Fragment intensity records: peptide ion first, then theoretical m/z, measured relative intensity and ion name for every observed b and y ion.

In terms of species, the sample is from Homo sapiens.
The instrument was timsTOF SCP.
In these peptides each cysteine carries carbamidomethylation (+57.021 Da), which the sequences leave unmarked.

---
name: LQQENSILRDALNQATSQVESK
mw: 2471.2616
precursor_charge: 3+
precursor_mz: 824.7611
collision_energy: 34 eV
mz: [242.150, 634.833, 677.346, 691.375, 778.394, 813.410, 849.431, 886.979, 1091.533]
intensity: [97.8, 100.0, 71.9, 87.6, 50.6, 37.1, 91.0, 23.6, 20.2]
ann: ["b2", "b11^2", "y6", "b12^2", "y7", "b7", "y8", "y16^2", "y10"]

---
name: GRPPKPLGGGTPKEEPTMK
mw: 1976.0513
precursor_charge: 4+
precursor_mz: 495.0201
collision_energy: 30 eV
mz: [311.183, 317.195, 408.235, 430.759, 476.254, 480.247, 509.793, 536.330, 605.296, 616.303, 721.371, 734.339, 959.487]
intensity: [48.6, 79.9, 42.5, 77.1, 31.3, 54.7, 100.0, 44.1, 40.8, 51.4, 81.0, 34.6, 59.2]
ann: ["b3", "b6^2", "b4", "b9^2", "y4", "y8^2", "b11^2", "b5", "y5", "y12^2", "y14^2", "y6", "y8"]

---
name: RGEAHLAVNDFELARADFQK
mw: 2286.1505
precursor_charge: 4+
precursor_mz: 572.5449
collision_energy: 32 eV
mz: [275.171, 276.138, 332.680, 343.172, 368.198, 414.210, 417.733, 418.225, 422.240, 474.754, 474.767, 532.268, 537.267, 551.268, 608.304, 612.822, 664.353, 670.323, 670.336, 727.357, 735.390, 764.405, 776.891, 812.410, 834.458, 835.442, 868.952, 933.466, 948.501, 948.526, 1063.528, 1077.569, 1224.637]
intensity: [60.0, 47.4, 64.7, 35.3, 100.0, 65.8, 55.8, 89.5, 33.7, 56.8, 68.4, 62.1, 40.0, 80.0, 25.3, 50.0, 24.2, 73.7, 83.2, 76.9, 36.8, 19.5, 71.0, 51.1, 51.6, 39.5, 44.7, 67.9, 14.2, 30.0, 40.0, 66.3, 15.8]
ann: ["y2", "b5^2", "b6^2", "b3", "b7^2", "b4", "b8^2", "y7^2", "y3", "b9^2", "y8^2", "b10^2", "y4", "b5", "y5", "y10^2", "b6", "b12^2", "y11^2", "y12^2", "b7", "y6", "y13^2", "y14^2", "b8", "y7", "y15^2", "b17^2", "b9", "y8", "b10", "y9", "y10"]

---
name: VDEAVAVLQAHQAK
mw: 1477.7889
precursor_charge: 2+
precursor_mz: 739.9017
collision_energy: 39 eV
mz: [344.145, 346.208, 415.182, 483.267, 514.251, 554.305, 585.288, 682.363, 684.356, 795.447, 894.516, 965.553, 996.536, 1064.621, 1135.658]
intensity: [42.8, 31.0, 99.5, 33.0, 28.6, 53.2, 50.2, 100.0, 52.2, 74.9, 86.2, 68.0, 21.2, 15.3, 20.7]
ann: ["b3", "y3", "b4", "y4", "b5", "y5", "b6", "y6", "b7", "y7", "y8", "y9", "b10", "y10", "y11"]

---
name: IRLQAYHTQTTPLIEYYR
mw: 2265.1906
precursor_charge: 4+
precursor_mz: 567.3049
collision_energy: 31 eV
mz: [338.182, 441.751, 477.258, 492.275, 501.246, 511.335, 556.304, 582.372, 606.828, 630.288, 657.352, 743.372, 745.436, 762.420, 856.456, 882.494, 883.483, 953.509, 983.542, 1212.648]
intensity: [31.7, 34.7, 54.6, 46.6, 80.5, 30.9, 100.0, 21.8, 79.0, 89.7, 51.9, 31.3, 29.4, 33.2, 33.6, 11.8, 35.5, 54.2, 26.7, 14.1]
ann: ["y2", "b7^2", "y7^2", "b8^2", "y3", "b4", "b9^2", "b5", "b10^2", "y4", "b11^2", "y5", "b6", "b13^2", "y6", "b7", "b15^2", "y7", "b8", "b10"]

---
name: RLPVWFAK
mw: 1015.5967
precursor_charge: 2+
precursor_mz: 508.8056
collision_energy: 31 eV
mz: [270.192, 365.218, 466.314, 652.393, 747.419, 799.461, 870.498]
intensity: [54.2, 8.4, 91.7, 100.0, 26.3, 29.9, 25.1]
ann: ["b2", "y3", "b4", "b5", "y6", "b6", "b7"]

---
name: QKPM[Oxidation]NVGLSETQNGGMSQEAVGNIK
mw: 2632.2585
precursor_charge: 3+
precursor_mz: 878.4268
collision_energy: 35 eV
mz: [374.240, 386.195, 431.261, 501.249, 530.330, 601.298, 601.367, 652.817, 665.327, 714.360, 716.846, 722.348, 730.409, 767.370, 831.891, 844.890, 858.468, 875.407, 884.466, 945.500, 952.435, 1052.475, 1100.541, 1102.010, 1133.562, 1189.060, 1190.583, 1201.588, 1304.626]
intensity: [43.4, 65.3, 68.8, 19.7, 100.0, 13.3, 66.5, 56.6, 49.7, 74.0, 87.3, 66.5, 61.9, 63.6, 56.6, 52.0, 45.7, 38.7, 5.8, 29.5, 64.7, 79.8, 6.9, 67.0, 39.9, 75.1, 30.6, 31.2, 57.2]
ann: ["y3", "b7^2", "y4", "b4", "y5", "b11^2", "y6", "y13^2", "b12^2", "b6", "y14^2", "b13^2", "y7", "y15^2", "y16^2", "b16^2", "y8", "y17^2", "b8", "y9", "b18^2", "b20^2", "b10", "b21^2", "y11", "y23^2", "y12", "b11", "y13"]

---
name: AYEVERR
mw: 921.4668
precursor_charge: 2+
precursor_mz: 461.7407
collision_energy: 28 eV
mz: [235.108, 331.220, 364.150, 460.263, 463.219, 559.331, 592.261, 688.374, 748.362]
intensity: [47.3, 100.0, 59.6, 90.4, 23.4, 87.7, 34.6, 93.6, 36.2]
ann: ["b2", "y2", "b3", "y3", "b4", "y4", "b5", "y5", "b6"]

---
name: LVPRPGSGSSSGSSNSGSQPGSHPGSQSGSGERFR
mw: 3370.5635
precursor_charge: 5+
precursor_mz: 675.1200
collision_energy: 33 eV
mz: [584.279, 632.805, 773.361, 821.888, 957.944, 1001.460, 1082.559, 1256.623]
intensity: [100.0, 64.9, 72.4, 62.7, 49.2, 61.2, 64.9, 47.0]
ann: ["y11^2", "y12^2", "y15^2", "y16^2", "y19^2", "y20^2", "b12", "b14"]

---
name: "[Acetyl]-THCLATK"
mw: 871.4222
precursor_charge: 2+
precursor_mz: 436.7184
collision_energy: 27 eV
mz: [248.160, 319.198, 432.282, 441.155, 554.239, 625.276, 729.371]
intensity: [97.4, 100.0, 89.7, 93.2, 32.5, 52.1, 60.7]
ann: ["y2", "y3", "y4", "b3", "b4", "b5", "y6"]

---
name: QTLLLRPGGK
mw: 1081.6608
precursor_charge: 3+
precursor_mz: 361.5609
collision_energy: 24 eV
mz: [314.200, 358.208, 370.742, 440.274, 468.785, 514.310, 627.394, 740.478, 853.562, 879.541, 936.562]
intensity: [73.8, 100.0, 67.4, 63.4, 65.7, 51.2, 17.4, 29.1, 32.6, 33.7, 5.2]
ann: ["y6^2", "y4", "y7^2", "b8^2", "b9^2", "y5", "y6", "y7", "y8", "b8", "b9"]

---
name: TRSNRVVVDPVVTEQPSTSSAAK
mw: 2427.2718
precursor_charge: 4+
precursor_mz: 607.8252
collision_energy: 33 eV
mz: [514.286, 562.812, 564.299, 612.346, 651.331, 661.881, 748.384, 776.926, 876.442, 1005.485, 1027.564, 1106.532]
intensity: [100.0, 77.9, 47.8, 61.8, 27.9, 62.5, 51.5, 35.3, 30.2, 33.1, 54.4, 20.6]
ann: ["b9^2", "b10^2", "y6", "b11^2", "y7", "b12^2", "y8", "b14^2", "y9", "y10", "b9", "y11"]

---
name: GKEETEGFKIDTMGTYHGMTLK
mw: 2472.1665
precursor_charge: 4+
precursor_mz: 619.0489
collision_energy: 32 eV
mz: [315.166, 343.686, 425.218, 444.209, 492.285, 504.253, 545.257, 549.307, 560.288, 668.325, 674.299, 686.365, 762.356, 849.429, 878.389, 1007.498]
intensity: [41.3, 100.0, 40.0, 65.6, 49.4, 80.6, 50.0, 25.6, 5.6, 14.4, 56.9, 30.6, 53.1, 53.8, 75.6, 38.1]
ann: ["b3", "y6^2", "y7^2", "b4", "y4", "y9^2", "b5", "y5", "b10^2", "b12^2", "b6", "y6", "b14^2", "y7", "b8", "y9"]